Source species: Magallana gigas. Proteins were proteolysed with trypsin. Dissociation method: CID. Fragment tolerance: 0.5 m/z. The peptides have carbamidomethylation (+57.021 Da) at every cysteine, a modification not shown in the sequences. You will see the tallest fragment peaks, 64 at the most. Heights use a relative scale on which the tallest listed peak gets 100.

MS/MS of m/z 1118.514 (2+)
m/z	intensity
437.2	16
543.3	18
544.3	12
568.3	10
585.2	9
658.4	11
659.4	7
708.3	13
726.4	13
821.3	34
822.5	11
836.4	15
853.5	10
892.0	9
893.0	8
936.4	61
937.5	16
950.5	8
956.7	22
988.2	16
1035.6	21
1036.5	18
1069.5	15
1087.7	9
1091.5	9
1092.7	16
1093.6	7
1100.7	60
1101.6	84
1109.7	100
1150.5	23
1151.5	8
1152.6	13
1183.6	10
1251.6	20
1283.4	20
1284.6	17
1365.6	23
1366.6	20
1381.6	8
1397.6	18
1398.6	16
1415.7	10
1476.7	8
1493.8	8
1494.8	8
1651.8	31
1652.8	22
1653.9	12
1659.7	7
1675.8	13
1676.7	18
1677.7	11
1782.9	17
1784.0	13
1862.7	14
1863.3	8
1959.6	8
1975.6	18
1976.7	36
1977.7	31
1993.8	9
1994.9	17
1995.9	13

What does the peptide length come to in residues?
Residue count: 19.

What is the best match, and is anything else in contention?
QPVEMGTQNTDVDYDWIPK
Confidence: 99%

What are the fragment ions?
543.3 -> y4, 658.4 -> y5, 821.3 -> y6, 936.4 -> y7, 1035.6 -> y8, 1150.5 -> y9, 1251.6 -> y10, 1365.6 -> y11, 1493.8 -> y12, 1651.8 -> y14, 1782.9 -> y15, 892.0 -> y15++, 956.7 -> y16++, 585.2 -> b5, 1415.7 -> b13, 1476.7 -> y12-NH3, 437.2 -> b4-NH3, 568.3 -> b5-NH3, 726.4 -> b7-NH3, 853.5 -> b8-H2O, 1069.5 -> b10-NH3, 1183.6 -> b11-H2O, 1397.6 -> b13-H2O, 1675.8 -> b15-H2O, 1676.7 -> b15-NH3, 1109.7 -> precursor-H2O++, 822.5 -> y6 M+1, 937.5 -> y7 M+1, 1036.5 -> y8 M+1, 1151.5 -> y9 M+1, 1366.6 -> y11 M+1, 1494.8 -> y12 M+1, 1652.8 -> y14 M+1, 1677.7 -> b15-NH3 M+1, 1784.0 -> y15 M+1